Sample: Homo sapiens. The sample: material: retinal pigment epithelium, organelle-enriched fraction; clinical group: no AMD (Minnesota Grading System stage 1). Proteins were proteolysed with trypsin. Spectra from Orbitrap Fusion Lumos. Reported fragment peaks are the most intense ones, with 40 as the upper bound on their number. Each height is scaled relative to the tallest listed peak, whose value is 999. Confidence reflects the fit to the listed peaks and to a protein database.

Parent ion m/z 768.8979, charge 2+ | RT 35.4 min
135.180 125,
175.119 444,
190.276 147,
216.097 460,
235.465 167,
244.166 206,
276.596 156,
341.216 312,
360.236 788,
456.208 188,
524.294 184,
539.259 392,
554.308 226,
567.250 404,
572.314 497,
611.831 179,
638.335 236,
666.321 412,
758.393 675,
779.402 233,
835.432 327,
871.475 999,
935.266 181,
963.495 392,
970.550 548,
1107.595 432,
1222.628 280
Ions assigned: y7 871.475, y3 360.236, y6 758.393, y8 970.550, y5 572.314, b2 216.097, y1 175.119, y9 1107.595, b6 666.321, b5 567.250, a5 539.259, y10 1222.628, b7 779.402, y9^2 554.308
Leading candidate: SQVDHVIWPDGKR (prob. 0.99)
PTMs: none | Elemental formula: C68H105N21O20 | Monoisotopic mass: 1535.7845 Da | Precursor error: -2.1 ppm | Bonds covered: 9 of 12